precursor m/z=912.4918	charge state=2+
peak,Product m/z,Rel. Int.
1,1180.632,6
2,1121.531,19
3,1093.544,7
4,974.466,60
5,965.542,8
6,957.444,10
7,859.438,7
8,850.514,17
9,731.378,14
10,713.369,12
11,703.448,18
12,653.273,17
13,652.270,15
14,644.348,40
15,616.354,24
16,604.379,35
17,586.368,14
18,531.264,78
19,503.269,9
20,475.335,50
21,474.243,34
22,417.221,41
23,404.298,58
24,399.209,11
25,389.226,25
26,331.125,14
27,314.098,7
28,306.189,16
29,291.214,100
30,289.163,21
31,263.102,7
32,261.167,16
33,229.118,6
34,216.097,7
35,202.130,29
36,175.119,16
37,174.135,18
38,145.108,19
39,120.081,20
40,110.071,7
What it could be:
1. [+144.1021]-GSQGGLSQDFVEALK[+144.1021] (99%)
Molecular formula: C74[13C]6H130N20[15N]2O26 | Theoretical neutral mass: 1822.9669 Da | Precursor mass error: +1.2 ppm | Explained intensity: 92% | Bonds covered: 14 of 14 | Source protein: Probable D-lactate dehydrogenase, mitochondrial (Ldhd, Q7TNG8) | Position in protein: 22-36 | Organism: Mus musculus | Order not fixed by the main ion series: none
Ion assignments:
y1: 291.214
y2: 404.298
y3: 475.335
y4: 604.379
y5: 703.448
y6: 850.514
y7: 965.542
y9: 1180.632
b1: 202.130
b2: 289.163
b3: 417.221
b4: 474.243
b5: 531.264
b6: 644.348
b7: 731.378
b8: 859.438
b9: 974.466
b10: 1121.531
y4-H2O: 586.368
b3-H2O: 399.209
b7-H2O: 713.369
b9-NH3: 957.444
a1: 174.135
a2: 261.167
a3: 389.226
a5: 503.269
a6: 616.354
a10: 1093.544
int. SQ: 216.097
int. VE: 229.118
int. DF: 263.102
int. SQD: 331.125
immonium F: 120.081
whole tag: 145.108

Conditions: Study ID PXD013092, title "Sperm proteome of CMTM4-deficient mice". Origin (species): Mus musculus. Sample conditions: material: sperm; itraq mix: Cmtm4 knockout and wild type. The protease used was trypsin. Mass spectrometer used: Q Exactive.